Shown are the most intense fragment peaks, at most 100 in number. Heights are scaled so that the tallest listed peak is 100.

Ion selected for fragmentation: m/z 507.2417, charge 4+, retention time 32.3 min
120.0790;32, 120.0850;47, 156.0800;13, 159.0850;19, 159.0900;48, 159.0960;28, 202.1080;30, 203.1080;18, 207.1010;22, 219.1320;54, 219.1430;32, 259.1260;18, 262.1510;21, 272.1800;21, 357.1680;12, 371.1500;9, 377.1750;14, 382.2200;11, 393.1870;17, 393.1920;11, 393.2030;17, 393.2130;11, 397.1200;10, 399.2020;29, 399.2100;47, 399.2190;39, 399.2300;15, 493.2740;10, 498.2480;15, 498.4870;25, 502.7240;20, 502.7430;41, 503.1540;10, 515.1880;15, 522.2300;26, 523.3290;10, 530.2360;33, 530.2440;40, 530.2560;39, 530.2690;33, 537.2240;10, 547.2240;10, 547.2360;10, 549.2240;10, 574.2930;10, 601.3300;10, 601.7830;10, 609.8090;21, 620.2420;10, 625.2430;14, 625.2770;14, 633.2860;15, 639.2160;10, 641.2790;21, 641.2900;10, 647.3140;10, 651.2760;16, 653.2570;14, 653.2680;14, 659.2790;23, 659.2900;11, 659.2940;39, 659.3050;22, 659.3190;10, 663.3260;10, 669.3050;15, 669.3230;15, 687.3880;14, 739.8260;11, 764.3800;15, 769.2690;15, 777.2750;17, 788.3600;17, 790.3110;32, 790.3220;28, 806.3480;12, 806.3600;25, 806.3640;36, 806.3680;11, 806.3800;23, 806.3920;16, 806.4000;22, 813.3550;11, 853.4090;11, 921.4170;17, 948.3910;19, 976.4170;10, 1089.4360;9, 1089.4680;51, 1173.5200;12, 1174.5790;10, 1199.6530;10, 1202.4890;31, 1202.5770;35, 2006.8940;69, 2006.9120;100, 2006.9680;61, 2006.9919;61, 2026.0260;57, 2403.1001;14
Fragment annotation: 399.2100 -> y3 +SRH; 530.2560 -> y4 +M; 659.2940 -> y5 +E; 806.3600 -> y6 +F; 609.8090 -> y9++ +WLL; 498.2480 -> y11+++ +HH; 641.2790 -> y5-H2O; 653.2570 -> b5-H2O; 790.3110 -> b6-H2O; 1089.4680 -> b8-H2O; 601.7830 -> b9-H2O++; 574.2930 -> int. HHWL; 120.0790 -> immonium F; 159.0900 -> immonium W
Suggested sequence: ESWMHHWLLFEMSRH (prob. 0.99)
Modified residues: none; Elemental formula: C93H128N26O22S2; Theoretical neutral mass: 2024.9138 Da; Error: +11.8 ppm; Matched intensity: 18%; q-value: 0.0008; Observed mass: 2024.938 Da; Stretches of unproven order: E1-M4, W7-L9, S13-H15

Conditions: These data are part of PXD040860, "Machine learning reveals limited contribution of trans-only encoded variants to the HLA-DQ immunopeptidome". The sample was obtained from Homo sapiens. Experimental condition: run type: fraction series; strain: IHW09063; material: HLA-homozygous B lymphoblastoid cells; medium: RPMI with 15% fetal bovine serum and sodium pyruvate; extract: HLA-DQ-bound peptides (SPVL3 antibody affinity eluate); fraction: RP-HPLC fraction 25. The samples were not digested with a protease. Spectrometer: TripleTOF 5600.